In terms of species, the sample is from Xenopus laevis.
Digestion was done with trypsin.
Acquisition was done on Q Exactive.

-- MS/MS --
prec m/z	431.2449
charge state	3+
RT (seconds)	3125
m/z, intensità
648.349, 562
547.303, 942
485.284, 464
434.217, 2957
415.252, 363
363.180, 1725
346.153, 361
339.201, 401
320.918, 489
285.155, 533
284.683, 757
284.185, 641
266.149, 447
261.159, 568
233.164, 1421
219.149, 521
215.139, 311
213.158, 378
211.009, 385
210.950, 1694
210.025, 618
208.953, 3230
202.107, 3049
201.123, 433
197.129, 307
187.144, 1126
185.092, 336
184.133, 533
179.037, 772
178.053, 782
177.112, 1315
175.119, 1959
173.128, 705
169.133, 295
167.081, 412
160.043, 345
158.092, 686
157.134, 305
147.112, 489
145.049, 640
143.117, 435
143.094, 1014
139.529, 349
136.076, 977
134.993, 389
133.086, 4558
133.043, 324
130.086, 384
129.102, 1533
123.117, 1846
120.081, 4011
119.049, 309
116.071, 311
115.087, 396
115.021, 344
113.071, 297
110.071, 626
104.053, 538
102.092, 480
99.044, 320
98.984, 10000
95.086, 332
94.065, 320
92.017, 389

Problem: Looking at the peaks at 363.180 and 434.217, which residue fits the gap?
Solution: Spacing 71.037 -> alanine (A), residue mass 71.037.

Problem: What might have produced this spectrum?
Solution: LFVNGLTLAGMR (99%)

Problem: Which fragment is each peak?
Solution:
m/z 175.119: y1 +R
m/z 363.180: y3 +GM
m/z 434.217: y4 +A
m/z 547.303: y5 +L
m/z 648.349: y6 +T
m/z 261.159: b2 +LF
m/z 158.092: y1-17
m/z 346.153: y3-17
m/z 233.164: a2
m/z 285.155: int NGL
m/z 104.053: immonium M
m/z 120.081: immonium F

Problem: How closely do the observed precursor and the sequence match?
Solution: Since the calculated m/z is 431.2446, the error works out to +0.8 ppm.